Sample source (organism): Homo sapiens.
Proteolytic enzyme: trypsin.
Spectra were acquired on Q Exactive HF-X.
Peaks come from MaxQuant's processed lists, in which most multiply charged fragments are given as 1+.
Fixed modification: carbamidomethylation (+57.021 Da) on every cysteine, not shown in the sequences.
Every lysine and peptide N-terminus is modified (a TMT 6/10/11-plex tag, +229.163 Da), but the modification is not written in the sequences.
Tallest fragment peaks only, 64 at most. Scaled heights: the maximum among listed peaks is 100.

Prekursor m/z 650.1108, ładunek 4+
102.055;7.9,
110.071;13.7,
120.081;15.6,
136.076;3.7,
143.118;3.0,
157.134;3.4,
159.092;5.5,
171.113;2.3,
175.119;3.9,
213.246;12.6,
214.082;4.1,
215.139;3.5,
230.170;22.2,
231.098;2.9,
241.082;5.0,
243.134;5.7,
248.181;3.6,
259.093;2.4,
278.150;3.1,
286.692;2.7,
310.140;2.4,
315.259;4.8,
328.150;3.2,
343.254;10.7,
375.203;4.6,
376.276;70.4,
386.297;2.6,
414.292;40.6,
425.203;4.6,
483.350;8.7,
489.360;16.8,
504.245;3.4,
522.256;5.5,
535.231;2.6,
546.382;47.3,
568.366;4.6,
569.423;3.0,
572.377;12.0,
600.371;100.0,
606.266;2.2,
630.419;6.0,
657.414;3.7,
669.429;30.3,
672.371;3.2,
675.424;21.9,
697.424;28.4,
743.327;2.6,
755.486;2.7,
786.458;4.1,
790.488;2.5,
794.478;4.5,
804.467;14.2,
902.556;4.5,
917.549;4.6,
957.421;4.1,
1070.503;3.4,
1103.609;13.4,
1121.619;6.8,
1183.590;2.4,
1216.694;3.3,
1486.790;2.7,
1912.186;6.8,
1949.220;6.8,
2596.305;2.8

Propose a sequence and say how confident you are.
#1 IAWPPPTELGSSGSALEEGIK [0.99]

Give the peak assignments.
102.06 -> imm. E, 143.12 -> LG-CO internal, 159.09 -> imm. W, 171.11 -> LG internal, 215.14 -> EL-CO internal, 230.17 -> tag ion, 231.10 -> TE internal, 241.08 -> EE-H2O internal, 243.13 -> EL internal, 259.09 -> EE internal, 310.14 -> PTE-H2O internal, 315.26 -> a1, 328.15 -> PTE internal, 343.25 -> b1, 376.28 -> y1, 386.30 -> a2, 414.29 -> b2, 425.20 -> PPTE internal, 489.36 -> y2, 522.26 -> PPPTE internal, 546.38 -> y3, 572.38 -> a3, 600.37 -> b3, 657.41 -> y4-H2O, 669.43 -> a4, 675.42 -> y4, 697.42 -> b4, 786.46 -> y5-H2O, 794.48 -> b5, 804.47 -> y5, 917.55 -> y6, 1103.61 -> b8-H2O, 1121.62 -> b8, 1216.69 -> b9-H2O